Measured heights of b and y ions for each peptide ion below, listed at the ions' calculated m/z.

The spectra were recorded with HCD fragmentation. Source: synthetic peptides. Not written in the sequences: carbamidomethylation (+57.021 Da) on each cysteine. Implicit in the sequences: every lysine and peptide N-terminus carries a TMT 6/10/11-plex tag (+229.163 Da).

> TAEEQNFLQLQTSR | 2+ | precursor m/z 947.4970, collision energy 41
175.119 71 y1
262.151 26 y2
331.218 95 b1
363.199 22 y3
402.255 71 b2
491.257 20 y4
531.298 100 b3
604.341 23 y5
660.340 75 b4
732.400 17 y6
788.399 64 b5
845.484 16 y7
902.442 98 b6
992.552 13 y8
1049.510 42 b7
1106.595 11 y9
1162.594 14 b8
1234.654 15 y10
1290.653 7 b9
1363.696 11 y11
1492.739 4 y12
1563.776 6 y13

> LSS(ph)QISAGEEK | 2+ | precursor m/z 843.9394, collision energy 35
343.254 100 b1
376.276 80 y1
430.286 44 b2
505.318 49 y2
634.361 13 y3
691.382 45 y4
762.419 35 y5
838.427 6 b5
849.452 69 y6
962.536 20 y7
1090.594 12 y8

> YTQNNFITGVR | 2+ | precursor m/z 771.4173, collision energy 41
175.119 100 y1
274.187 7 y2
331.209 20 y3
393.234 57 b1
432.257 20 y4
494.281 33 b2
545.341 11 y5
622.340 42 b3
692.409 13 y6
736.383 44 b4
806.452 16 y7
850.426 81 b5
920.495 13 y8
997.494 36 b6
1048.553 17 y9
1110.578 7 b7
1149.601 23 y10
1268.647 6 b9

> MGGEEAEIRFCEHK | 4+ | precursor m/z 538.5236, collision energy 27
257.171 48 y2^2
321.692 6 y3^2
361.211 7 b1
376.276 76 y1
406.892 72 y7^3
418.232 6 b2
449.906 8 y8^3
473.585 100 y9^3
475.254 35 b3
513.335 28 y2
516.599 41 y10^3
553.292 18 y6^2
592.606 35 b13^3
601.805 12 b9^2
604.296 66 b4
609.834 49 y7^2
674.356 59 y8^2
709.874 53 y9^2
733.339 54 b5
755.355 11 b11^2
774.396 18 y10^2
804.376 11 b6
819.876 45 b12^2
895.938 6 y13^2
933.419 21 b7

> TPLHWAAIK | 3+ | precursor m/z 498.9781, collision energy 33
331.218 11 b1
339.710 100 b4^2
376.276 45 y1
409.260 3 y5^2
432.750 47 b5^2
468.269 55 b6^2
477.790 7 y6^2
489.360 39 y2
503.787 25 b7^2
541.355 94 b3
560.397 81 y3
582.858 1 y8^2
631.434 88 y4
678.414 56 b4
817.513 27 y5

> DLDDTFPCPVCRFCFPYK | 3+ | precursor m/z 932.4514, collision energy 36
345.197 37 b1
376.276 100 y1
458.281 12 b2
573.308 40 b3
623.834 8 y7^2
636.392 59 y3
688.335 72 b4
783.460 15 y4
789.383 32 b5
801.910 13 y10^2
930.451 43 y12^2
936.451 44 b6
943.491 12 y5
1003.986 16 y13^2
1054.510 44 y14^2
1080.481 9 b15^2
1090.559 16 y6
1112.023 32 y15^2
1193.535 17 b8
1226.078 14 y17^2

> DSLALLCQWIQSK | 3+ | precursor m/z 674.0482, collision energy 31
232.158 2 y2^2
296.187 5 y3^2
352.729 3 y4^2
376.276 28 y1
432.229 1 b2
463.308 55 y2
545.313 6 b3
591.366 100 y3
616.350 30 b4
704.450 53 y4
729.434 68 b5
842.518 59 b6
890.530 20 y5
1002.549 18 b7
1018.588 5 y6
1130.608 47 b8
1178.619 4 y7
1316.687 7 b9
1429.771 2 b10

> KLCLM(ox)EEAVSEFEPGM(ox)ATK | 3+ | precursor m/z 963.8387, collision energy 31
376.276 17 y1
425.239 47 y6^2
430.775 4 b3^2
477.323 22 y2
487.317 5 b4^2
489.760 2 y7^2
548.361 24 y3
560.835 7 b5^2
587.428 7 b1
625.356 11 b6^2
689.877 50 b7^2
695.396 5 y4
700.512 3 b2
725.396 87 b8^2
752.417 12 y5
774.930 68 b9^2
818.446 23 b10^2
849.470 100 y6
860.543 2 b3
882.967 35 b11^2
956.502 15 b12^2
973.627 7 b4
978.513 16 y7
1021.023 32 b13^2
1120.662 3 b5
1125.581 15 y8
1249.705 2 b6
1254.624 4 y9
1341.656 18 y10
1378.747 7 b7
1440.724 4 y11
1449.785 9 b8
1511.761 3 y12
1548.853 7 b9
1764.928 3 b11

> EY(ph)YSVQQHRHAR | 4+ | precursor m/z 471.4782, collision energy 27
175.119 3 y1
270.162 2 y4^2
311.502 4 y7^3
338.691 7 y5^2
344.525 12 y8^3
359.213 10 b1
373.536 9 y9^3
383.215 2 y3
402.720 15 y6^2
427.890 2 y10^3
466.750 100 y7^2
516.284 49 y8^2
559.800 58 y9^2
602.242 40 b2
641.332 4 y10^2
765.306 14 b3
852.338 13 b4
951.406 2 b5

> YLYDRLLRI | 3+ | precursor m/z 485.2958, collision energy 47
132.102 3 y1
288.203 31 y2
335.740 6 y5^2
393.234 100 b1
401.287 41 y3
470.758 29 b5^2
474.785 11 y7^2
506.318 50 b2
514.371 12 y4
527.300 3 b6^2
531.327 1 y8^2
583.842 4 b7^2
669.381 9 b3
784.408 16 b4